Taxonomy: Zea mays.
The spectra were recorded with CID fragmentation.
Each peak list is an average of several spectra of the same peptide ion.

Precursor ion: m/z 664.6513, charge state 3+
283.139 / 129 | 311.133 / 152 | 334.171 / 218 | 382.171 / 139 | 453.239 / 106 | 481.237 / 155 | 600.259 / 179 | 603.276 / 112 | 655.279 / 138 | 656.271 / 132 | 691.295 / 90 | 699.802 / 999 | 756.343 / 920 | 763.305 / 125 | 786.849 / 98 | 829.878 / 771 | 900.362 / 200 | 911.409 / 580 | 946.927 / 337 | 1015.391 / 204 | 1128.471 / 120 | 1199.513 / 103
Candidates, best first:
  VAYFIAQALDHC(+57.02)NAENR (very high)
Elemental formula: C86H130N26O27S
Share of listed intensity explained: 96%
Backbone bonds with an ion: 11 of 16
Matched peaks: 283.139 int YF-CO; 311.133 int YF; 334.171 b3; 382.171 int AYF; 453.239 a4; 481.237 b4; 600.259 y10++; 603.276 y5; 655.279 y11-H2O++; 691.295 y12-NH3++; 699.802 y12++; 756.343 y13++; 763.305 y6; 829.878 y14++; 900.362 y7; 911.409 y15++; 946.927 y16++; 1015.391 y8; 1128.471 y9; 1199.513 y10